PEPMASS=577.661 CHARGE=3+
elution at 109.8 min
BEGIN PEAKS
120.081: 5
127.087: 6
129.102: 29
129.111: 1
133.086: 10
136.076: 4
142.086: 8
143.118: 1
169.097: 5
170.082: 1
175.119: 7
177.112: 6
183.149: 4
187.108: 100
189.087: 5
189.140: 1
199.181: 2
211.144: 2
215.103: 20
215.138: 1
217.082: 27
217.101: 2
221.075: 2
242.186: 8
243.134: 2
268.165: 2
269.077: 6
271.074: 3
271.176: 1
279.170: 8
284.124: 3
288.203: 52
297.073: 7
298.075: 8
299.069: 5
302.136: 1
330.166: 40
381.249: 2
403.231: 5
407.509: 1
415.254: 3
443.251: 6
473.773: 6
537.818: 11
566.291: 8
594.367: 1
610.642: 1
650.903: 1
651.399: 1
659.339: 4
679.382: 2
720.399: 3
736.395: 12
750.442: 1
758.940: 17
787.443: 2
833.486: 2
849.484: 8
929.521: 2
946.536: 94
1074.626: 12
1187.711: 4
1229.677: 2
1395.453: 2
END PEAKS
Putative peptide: DVSELLKPLGLYDLR [99%]
Elemental formula: C79H131N19O24
Protein: Methyl-CpG-binding domain protein 4 (MBD4, O95243)
Measured neutral mass: 1729.961 Da
What each peak is: 136.08 -> immonium Y | 175.12 -> y1 | 183.15 -> int(PL-28) | 187.11 -> a2 | 189.09 -> int(SE-28) | 211.14 -> int(PL) | 215.10 -> b2 | 215.14 -> int(EL-28) | 217.08 -> int(SE) | 242.19 -> int(LK) | 243.13 -> int(EL) | 268.17 -> int(PLG) | 271.18 -> y2-17 | 284.12 -> b3-18 | 288.20 -> y2 | 302.14 -> b3 | 330.17 -> int(SEL) | 381.25 -> int(PLGL) | 403.23 -> y3 | 443.25 -> int(SELL) | 473.77 -> y8(2+) | 537.82 -> y9(2+) | 566.29 -> y4 | 594.37 -> y10(2+) | 650.90 -> y11(2+) | 651.40 -> y11(2+)+i | 659.34 -> int(PLGLYD) | 679.38 -> y5 | 736.40 -> y6 | 758.94 -> y13(2+) | 849.48 -> y7 | 929.52 -> y8-17 | 946.54 -> y8 | 1074.63 -> y9 | 1187.71 -> y10

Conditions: organism=Homo sapiens. Proteolytic enzyme: trypsin. Tandem mass spectra were obtained by HCD.